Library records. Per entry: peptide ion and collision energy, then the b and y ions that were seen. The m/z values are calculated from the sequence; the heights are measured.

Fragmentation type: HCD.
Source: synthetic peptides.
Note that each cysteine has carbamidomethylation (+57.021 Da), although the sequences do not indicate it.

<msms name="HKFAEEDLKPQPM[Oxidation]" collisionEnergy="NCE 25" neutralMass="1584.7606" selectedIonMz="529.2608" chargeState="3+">
<Mz>166.053 263.106 266.161 307.158 365.202 371.680 413.230 422.715 429.193 484.267 485.735 487.237 488.217 549.783 598.309 613.309 616.312 660.811 662.338 710.865 724.858 729.396 742.352 844.423 857.379 970.463 973.466 1098.558</Mz>
<intensity>11 100 7 4 1 9 2 1 22 3 9 1 15 8 5 6 17 1 66 4 3 10 4 10 9 10 3 3</intensity>
<ann>"y1" "y2" "b2" "b5(2+)" "y6(2+)" "b6(2+)" "b3" "y7(2+)" "b7(2+)" "b4" "b8(2+)" "y8(2+)" "y4" "b9(2+)" "b10(2+)" "b5" "y5" "y11(2+)" "b11(2+)" "b12(2+)" "y12(2+)" "y6" "b6" "y7" "b7" "b8" "y8" "b9"</ann>
</msms>

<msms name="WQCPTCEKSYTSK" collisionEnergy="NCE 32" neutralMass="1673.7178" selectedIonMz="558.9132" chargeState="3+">
<Mz>147.113 234.145 315.145 335.193 475.176 498.256 552.255 585.288 600.782 680.797 713.383 744.827 842.425 1002.456 1103.504 1200.557</Mz>
<intensity>37 27 27 16 6 7 17 29 100 91 14 10 17 17 16 25</intensity>
<ann>"y1" "y2" "b2" "y3" "b3" "y4" "y9(2+)" "y5" "y10(2+)" "y11(2+)" "y6" "y12(2+)" "y7" "y8" "y9" "y10"</ann>
</msms>

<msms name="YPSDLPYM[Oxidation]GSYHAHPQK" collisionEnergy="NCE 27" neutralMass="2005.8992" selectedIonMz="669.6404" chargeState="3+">
<Mz>147.113 261.123 348.155 372.224 463.182 509.283 512.752 576.266 580.320 586.269 667.801 673.319 714.300 716.327 749.819 772.869 818.348 830.383 836.383 873.899 922.425 930.904 967.474 1024.496 1171.531</Mz>
<intensity>14 22 4 42 11 5 5 14 5 3 5 2 3 100 3 34 14 17 3 58 22 5 3 22 3</intensity>
<ann>"y1" "b2" "b3" "y3" "b4" "y4" "y9(2+)" "b5" "y5" "y10(2+)" "y11(2+)" "b6" "b12(2+)" "y12(2+)" "b13(2+)" "y13(2+)" "b14(2+)" "y14(2+)" "b7" "y15(2+)" "y16(2+)" "b16(2+)" "y8" "y9" "y10"</ann>
</msms>

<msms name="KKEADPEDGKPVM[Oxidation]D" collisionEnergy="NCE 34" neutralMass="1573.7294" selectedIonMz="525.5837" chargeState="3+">
<Mz>129.102 134.045 257.197 281.080 286.656 335.182 380.149 399.703 457.217 457.277 477.201 502.224 549.775 572.304 605.296 647.836 662.318 669.357 721.353 723.824 777.345 798.399 906.387 913.426 970.448 1003.440 1098.543</Mz>
<intensity>68 36 8 35 30 24 3 43 16 11 60 61 5 100 6 12 34 5 5 3 62 6 12 3 2 6 3</intensity>
<ann>"b2(2+)" "y1" "b2" "y2" "b5(2+)" "b6(2+)" "y3" "b7(2+)" "b8(2+)" "b4" "y4" "y9(2+)" "b10(2+)" "b5" "y5" "b12(2+)" "y6" "b6" "b13(2+)" "y13(2+)" "y7" "b7" "y8" "b8" "b9" "y9" "b10"</ann>
</msms>

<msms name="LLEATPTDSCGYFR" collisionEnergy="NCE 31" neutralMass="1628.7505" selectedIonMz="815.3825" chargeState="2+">
<Mz>175.119 227.175 322.187 356.218 427.255 485.251 528.303 542.272 551.735 602.259 702.298 702.303 789.335 904.362 1005.409 1102.462 1203.510 1274.547 1403.590 1516.674</Mz>
<intensity>3 23 2 10 4 1 2 3 14 3 3 3 20 6 8 100 17 14 11 1</intensity>
<ann>"y1" "b2" "y2" "b3" "b4" "y3" "b5" "y4" "y9(2+)" "y10(2+)" "y12(2+)" "y5" "y6" "y7" "y8" "y9" "y10" "y11" "y12" "y13"</ann>
</msms>

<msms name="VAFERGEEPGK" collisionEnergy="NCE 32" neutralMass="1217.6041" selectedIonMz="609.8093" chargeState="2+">
<Mz>147.113 171.113 204.134 301.187 318.181 386.701 395.198 430.230 447.224 451.222 459.719 508.246 524.757 536.757 559.272 560.275 603.325 616.294 660.346 772.395 789.389 901.437 918.432 1015.484 1048.506 1072.506 1119.543</Mz>
<intensity>21 12 18 96 2 2 1 5 1 1 2 1 17 1 1 22 5 3 2 6 22 8 100 2 18 17 9</intensity>
<ann>"y1" "b2" "y2" "y3" "b3" "y7(2+)" "b7(2+)" "y4" "b4" "y8(2+)" "b8(2+)" "b9(2+)" "y9(2+)" "b10(2+)" "y5" "y10(2+)" "b5" "y6" "b6" "y7" "b7" "y8" "b8" "b9" "y9" "b10" "y10"</ann>
</msms>

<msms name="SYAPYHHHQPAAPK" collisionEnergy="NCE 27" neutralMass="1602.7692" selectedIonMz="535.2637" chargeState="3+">
<Mz>147.113 242.150 244.166 251.103 306.179 315.203 322.140 360.161 374.709 386.240 419.193 443.238 483.293 497.220 511.768 561.249 582.256 593.299 609.776 611.351 641.826 645.294 677.344 680.813 719.315 729.339 748.410 758.876 856.374 885.469 993.433 1022.528 1121.491 1185.591</Mz>
<intensity>1 1 13 48 1 2 13 1 3 1 1 3 11 1 9 5 1 7 1 2 100 2 87 7 1 1 3 3 1 3 1 1 1 1</intensity>
<ann>"y1" "y5(2+)" "y2" "b2" "y6(2+)" "y3" "b3" "b6(2+)" "y7(2+)" "y4" "b4" "y8(2+)" "y5" "b8(2+)" "y9(2+)" "b9(2+)" "b5" "y10(2+)" "b10(2+)" "y6" "y11(2+)" "b11(2+)" "y12(2+)" "b12(2+)" "b6" "b13(2+)" "y7" "y13(2+)" "b7" "y8" "b8" "y9" "b9" "y10"</ann>
</msms>

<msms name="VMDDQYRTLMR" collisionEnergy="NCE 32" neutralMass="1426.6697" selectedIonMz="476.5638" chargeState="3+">
<Mz>175.119 231.116 306.159 346.143 419.243 420.231 484.261 541.774 599.288 664.808</Mz>
<intensity>21 3 2 2 2 3 38 32 91 100</intensity>
<ann>"y1" "b2" "y2" "b3" "y3" "y6(2+)" "y7(2+)" "y8(2+)" "y9(2+)" "y10(2+)"</ann>
</msms>

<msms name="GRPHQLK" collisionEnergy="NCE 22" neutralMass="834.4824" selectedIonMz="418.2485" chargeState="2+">
<Mz>147.113 214.130 260.197 288.654 311.687 345.196 388.255 389.738 448.242 525.314 576.300 622.367 689.384 778.468</Mz>
<intensity>52 36 44 87 6 98 14 10 46 3 68 56 100 1</intensity>
<ann>"y1" "b2" "y2" "b5(2+)" "y5(2+)" "b6(2+)" "y3" "y6(2+)" "b4" "y4" "b5" "y5" "b6" "y6"</ann>
</msms>

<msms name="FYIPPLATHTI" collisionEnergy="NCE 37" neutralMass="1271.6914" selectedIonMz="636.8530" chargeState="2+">
<Mz>132.102 233.150 311.139 370.208 376.719 425.245 471.256 542.293 655.377 752.430 849.483</Mz>
<intensity>6 10 85 22 8 20 12 18 12 35 100</intensity>
<ann>"y1" "y2" "b2" "y3" "y7(2+)" "y8(2+)" "y4" "y5" "y6" "y7" "y8"</ann>
</msms>

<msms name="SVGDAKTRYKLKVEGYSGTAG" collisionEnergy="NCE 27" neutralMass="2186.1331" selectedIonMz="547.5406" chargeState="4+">
<Mz>147.076 187.108 244.129 248.124 359.156 482.952 510.275 525.967 541.280 553.801 599.328 610.335 610.343 628.339 647.346 667.685 681.029 704.708 723.925 788.446 898.489 942.005 970.515 1021.039</Mz>
<intensity>42 26 2 2 2 1 3 2 2 2 10 3 3 12 49 1 100 16 2 2 5 1 8 3</intensity>
<ann>"y2" "b2" "b3" "y3" "b4" "b13(3+)" "y14(3+)" "b14(3+)" "y11(2+)" "b10(2+)" "b16(3+)" "y17(3+)" "b11(2+)" "b17(3+)" "b18(3+)" "y19(3+)" "b19(3+)" "b20(3+)" "b13(2+)" "b14(2+)" "b16(2+)" "b17(2+)" "b18(2+)" "b19(2+)"</ann>
</msms>

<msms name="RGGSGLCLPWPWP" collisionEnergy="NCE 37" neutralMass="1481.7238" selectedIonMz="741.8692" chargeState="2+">
<Mz>116.071 302.150 344.663 399.203 401.205 528.289 542.771 591.298 688.320 801.404 898.456 1084.536</Mz>
<intensity>34 17 7 21 5 13 4 17 38 91 20 100</intensity>
<ann>"y1" "y2" "b7(2+)" "y3" "b8(2+)" "b6" "b10(2+)" "b11(2+)" "b7" "b8" "b9" "b10"</ann>
</msms>

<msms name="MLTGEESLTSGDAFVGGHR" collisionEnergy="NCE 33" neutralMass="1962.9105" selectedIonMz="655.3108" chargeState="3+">
<Mz>175.119 245.132 263.148 336.682 346.180 369.199 372.201 403.201 426.221 458.225 501.741 525.289 532.244 552.265 608.807 652.323 661.286 672.358 716.844 743.395 748.318 781.366 809.876 858.422 860.400 861.402 915.443 916.942 962.450 1002.475 1103.523 1216.607 1303.639</Mz>
<intensity>22 38 5 2 14 13 2 1 100 1 4 63 2 8 5 6 2 49 6 49 4 1 8 18 18 8 48 1 1 70 81 14 14</intensity>
<ann>"y1" "b2" "y5(2+)" "y6(2+)" "b3" "y3" "y7(2+)" "b4" "y4" "y9(2+)" "y10(2+)" "y5" "b5" "y11(2+)" "y12(2+)" "y13(2+)" "b6" "y6" "y14(2+)" "y7" "b7" "y15(2+)" "y16(2+)" "y8" "y17(2+)" "b8" "y9" "y18(2+)" "b9" "y10" "y11" "y12" "y13"</ann>
</msms>